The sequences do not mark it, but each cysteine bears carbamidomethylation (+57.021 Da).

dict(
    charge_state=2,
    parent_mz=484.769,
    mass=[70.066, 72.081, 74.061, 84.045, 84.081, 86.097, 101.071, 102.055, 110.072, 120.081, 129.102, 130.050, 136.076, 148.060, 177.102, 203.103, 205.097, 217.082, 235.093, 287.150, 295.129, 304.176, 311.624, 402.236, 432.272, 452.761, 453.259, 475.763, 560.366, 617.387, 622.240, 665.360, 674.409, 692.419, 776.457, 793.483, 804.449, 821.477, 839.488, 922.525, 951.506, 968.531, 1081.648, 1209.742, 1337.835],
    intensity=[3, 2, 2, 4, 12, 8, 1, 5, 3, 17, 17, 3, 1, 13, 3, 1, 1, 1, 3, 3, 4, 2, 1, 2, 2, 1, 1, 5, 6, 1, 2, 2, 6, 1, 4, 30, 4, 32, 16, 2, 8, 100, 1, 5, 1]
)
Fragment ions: {"148.060": "y1 +E", "295.129": "y2 +F", "665.360": "y6", "304.176": "b2 +FR", "432.272": "b3 +K", "560.366": "b4 +K", "617.387": "b5 +G", "674.409": "b6 +G", "821.477": "b7 +F", "130.050": "y1-H2O", "287.150": "b2-NH3", "804.449": "b7-NH3", "402.236": "b7-H2O++", "793.483": "a7", "475.763": "precursor-H2O++", "968.531": "precursor", "84.045": "Imm-E-H2O", "84.081": "Imm-K-NH3", "102.055": "Imm-E", "120.081": "Imm-F"}
Best match: FRKKGGFE
Reliability: 99%
Alternative assignments: none
Formula: C45H69N13O11
Theoretical neutral mass: 967.5240 Da
Intensity explained: 74%
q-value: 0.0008

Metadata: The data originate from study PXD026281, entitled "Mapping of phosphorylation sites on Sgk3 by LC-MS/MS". The biological source of the sample is Homo sapiens. Conditions of this sample: strain: HEK 293T cells (expression host); material: purified recombinant Sgk3 protein; extract: GluC digest. Digestion of the proteins employed Glu-C. For these measurements the instrument was Q Exactive. Fragment peaks have been charge-reduced to 1+ wherever their charge could be determined.